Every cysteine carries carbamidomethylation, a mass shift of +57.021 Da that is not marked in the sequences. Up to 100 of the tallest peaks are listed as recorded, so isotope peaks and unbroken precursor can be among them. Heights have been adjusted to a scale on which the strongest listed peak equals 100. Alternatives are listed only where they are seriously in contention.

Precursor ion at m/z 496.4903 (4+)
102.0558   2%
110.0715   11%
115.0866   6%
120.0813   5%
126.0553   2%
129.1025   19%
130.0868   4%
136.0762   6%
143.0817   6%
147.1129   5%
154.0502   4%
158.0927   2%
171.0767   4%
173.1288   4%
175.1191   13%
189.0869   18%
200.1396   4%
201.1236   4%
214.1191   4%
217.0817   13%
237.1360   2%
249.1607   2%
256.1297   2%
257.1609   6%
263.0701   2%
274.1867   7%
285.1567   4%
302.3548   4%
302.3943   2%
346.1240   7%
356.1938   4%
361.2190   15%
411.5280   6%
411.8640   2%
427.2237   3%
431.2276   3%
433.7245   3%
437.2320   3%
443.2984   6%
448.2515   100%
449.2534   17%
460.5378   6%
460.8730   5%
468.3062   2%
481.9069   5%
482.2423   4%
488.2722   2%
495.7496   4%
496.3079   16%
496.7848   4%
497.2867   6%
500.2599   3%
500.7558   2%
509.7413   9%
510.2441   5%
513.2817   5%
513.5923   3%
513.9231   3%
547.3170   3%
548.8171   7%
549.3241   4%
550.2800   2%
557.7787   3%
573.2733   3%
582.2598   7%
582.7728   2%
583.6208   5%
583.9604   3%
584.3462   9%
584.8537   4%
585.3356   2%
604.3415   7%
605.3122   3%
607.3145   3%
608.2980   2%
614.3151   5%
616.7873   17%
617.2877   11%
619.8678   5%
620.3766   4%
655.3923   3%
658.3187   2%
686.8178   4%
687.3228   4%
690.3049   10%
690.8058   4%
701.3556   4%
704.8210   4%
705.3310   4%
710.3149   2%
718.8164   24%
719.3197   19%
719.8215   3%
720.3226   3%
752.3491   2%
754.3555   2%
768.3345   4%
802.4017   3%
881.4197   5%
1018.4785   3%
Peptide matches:
1. SEEVHWLHVDM(+15.99)GVSSVR	very strong, 99%
PTMs: oxidation on M11
Formula: C85H131N25O28S
Calculated monoisotopic mass: 1981.9316 Da
Mass error: +0.2 ppm
Matched intensity: 60%
Bonds covered: 14 of 16
Protein: Focal adhesion kinase 1 (PTK2, Q05397)
Protein positions: 92-108
Taxon: Homo sapiens
Neutral mass: 1981.932 Da
Order not shown by the fragments: S1-E2, V9-D10
What each peak is: y4 448.2515 | b12++ 718.8164 | b12++ iso1 719.3197 | a2 189.0869 | b10++ 616.7873 | y4 iso1 449.2534 | y3 361.2190 | b2 217.0817 | y1 175.1191 | Imm-H 110.0715 | b10++ iso1 617.2877 | b11++ 690.3049 | b8++ 509.7413 | b3 346.1240 | y6 604.3415 | y2 274.1867 | b11+++ 460.5378 | y2-NH3 257.1609 | b10+++ 411.5280 | b11+++ iso1 460.8730 | b7 881.4197 | b8++ iso1 510.2441 | b11++ iso1 690.8058 | b6 768.3345 | y12++ 701.3556 | y4-NH3 431.2276 | b12++ iso2 719.8215 | y8-CH4SO 802.4017 | internal HWL 437.2320 | y13+++ iso1 513.9231 | b12++ iso3 720.3226 | y5 547.3170 | y13+++ 513.5923 | b8 1018.4785 | Imm-E 102.0558 | y1-NH3 158.0927 | internal VH 237.1360 | internal DM(+15.99) 263.0701 | b10+++ iso1 411.8640

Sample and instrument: The sample is from Homo sapiens. Sample details: material: cultured breast cancer cells. enzyme=trypsin. MS2 fragmentation method: HCD.